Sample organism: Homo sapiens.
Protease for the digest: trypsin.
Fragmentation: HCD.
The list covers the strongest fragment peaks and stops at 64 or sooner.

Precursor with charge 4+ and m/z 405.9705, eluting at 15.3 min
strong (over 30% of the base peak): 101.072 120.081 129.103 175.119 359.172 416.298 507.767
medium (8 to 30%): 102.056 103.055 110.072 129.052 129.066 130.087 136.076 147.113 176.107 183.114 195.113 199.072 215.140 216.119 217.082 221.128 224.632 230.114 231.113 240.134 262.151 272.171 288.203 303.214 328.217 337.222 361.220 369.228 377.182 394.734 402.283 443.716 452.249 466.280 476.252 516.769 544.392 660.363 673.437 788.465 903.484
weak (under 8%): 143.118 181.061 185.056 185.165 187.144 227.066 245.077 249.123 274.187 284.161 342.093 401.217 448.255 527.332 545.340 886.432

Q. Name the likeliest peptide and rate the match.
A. FTQVLEDDEKIRK (0.99)

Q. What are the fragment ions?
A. 147.11 is y1, 303.21 is y2, 416.30 is y3, 544.39 is y4, 673.44 is y5, 337.22 is y5(2+), 788.47 is y6, 394.73 is y6(2+), 903.48 is y7, 452.25 is y7(2+), 516.77 is y8(2+), 249.12 is b2, 377.18 is b3, 476.25 is b4, 129.10 is y1-H2O, 130.09 is y1-NH3, 328.22 is y5-H2O(2+), 507.77 is y8-H2O(2+), 231.11 is b2-H2O, 359.17 is b3-H2O, 221.13 is a2, 448.26 is a4, 217.08 is int(ED-CO), 227.07 is int(ED-H2O), 230.11 is int(TQ), 245.08 is int(ED), 527.33 is int(EKIR), 101.07 is Q immonium, 102.06 is E immonium, 120.08 is F immonium

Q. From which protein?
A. Sister chromatid cohesion protein PDS5 homolog B (PDS5B, Q9NTI5), residues 549 to 561.